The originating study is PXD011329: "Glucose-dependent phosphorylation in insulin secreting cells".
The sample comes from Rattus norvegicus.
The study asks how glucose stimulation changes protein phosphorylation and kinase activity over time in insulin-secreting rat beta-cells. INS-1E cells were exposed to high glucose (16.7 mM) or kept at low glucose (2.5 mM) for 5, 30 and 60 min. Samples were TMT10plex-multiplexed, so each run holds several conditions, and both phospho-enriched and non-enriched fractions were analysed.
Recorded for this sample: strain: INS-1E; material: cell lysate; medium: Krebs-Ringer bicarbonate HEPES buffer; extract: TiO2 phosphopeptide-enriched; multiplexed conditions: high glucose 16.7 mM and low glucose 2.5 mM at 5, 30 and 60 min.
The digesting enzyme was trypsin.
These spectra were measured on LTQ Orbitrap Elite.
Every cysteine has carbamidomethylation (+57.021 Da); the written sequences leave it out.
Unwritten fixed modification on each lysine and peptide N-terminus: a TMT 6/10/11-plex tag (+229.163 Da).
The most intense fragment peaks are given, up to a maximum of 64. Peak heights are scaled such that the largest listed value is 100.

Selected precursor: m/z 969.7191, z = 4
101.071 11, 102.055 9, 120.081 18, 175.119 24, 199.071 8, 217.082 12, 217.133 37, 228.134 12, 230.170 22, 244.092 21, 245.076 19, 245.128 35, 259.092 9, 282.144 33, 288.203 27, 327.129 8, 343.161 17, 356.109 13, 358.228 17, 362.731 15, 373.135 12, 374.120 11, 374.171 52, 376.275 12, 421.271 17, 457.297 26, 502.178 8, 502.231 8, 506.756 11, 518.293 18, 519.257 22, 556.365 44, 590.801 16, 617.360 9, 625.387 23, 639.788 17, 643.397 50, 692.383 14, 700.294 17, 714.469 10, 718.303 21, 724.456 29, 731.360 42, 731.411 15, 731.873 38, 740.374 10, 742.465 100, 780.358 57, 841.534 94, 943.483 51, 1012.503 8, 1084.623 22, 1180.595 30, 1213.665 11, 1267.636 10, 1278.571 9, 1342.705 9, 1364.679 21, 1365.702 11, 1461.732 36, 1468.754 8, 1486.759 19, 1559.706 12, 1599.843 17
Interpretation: QVVSVVQDEESGLPFEAGSEPPSPAS[Phospho]PDNVTELR, 99%
PTMs: phosphorylation on S26 | Precursor error: +3.1 ppm | Backbone bonds with an ion: 19 of 33 | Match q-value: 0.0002 | Precursor neutral mass: 3874.847 Da
Peak annotations: 101.071 = immonium Q, 102.055 = immonium E, 120.081 = immonium F, 175.119 = y1, 199.071 = ES-H2O internal, 217.082 = ES internal, 217.133 = PF-CO internal, 228.134 = VQ internal, 230.170 = cleaved tag, 244.092 = QD internal, 245.076 = DE internal, 245.128 = PF internal, 259.092 = EE internal, 282.144 = PPS internal, 288.203 = y2, 327.129 = PDN internal, 343.161 = VQD internal, 356.109 = DEE-H2O internal, 358.228 = b1, 373.135 = QDE internal, 374.120 = DEE internal, 374.171 = PFE internal, 457.297 = b2, 502.178 = QDEE internal, 502.231 = PFEAG internal, 506.756 = y9-H3PO4^2, 518.293 = y4, 556.365 = b3, 590.801 = y11-H3PO4^2, 617.360 = y5, 625.387 = b4-H2O, 639.788 = y11^2, 643.397 = b4, 714.469 = a5, 724.456 = b5-H2O, 731.411 = y6, 742.465 = b5, 780.358 = y14^2, 841.534 = b6, 943.483 = y8, 1012.503 = y9-H3PO4, 1084.623 = b8, 1180.595 = y11-H3PO4, 1213.665 = b9, 1267.636 = y12-H3PO4, 1278.571 = y11, 1342.705 = b10, 1364.679 = y13-H3PO4, 1461.732 = y14-H3PO4, 1468.754 = b12-H2O, 1486.759 = b12, 1559.706 = y14, 1599.843 = b13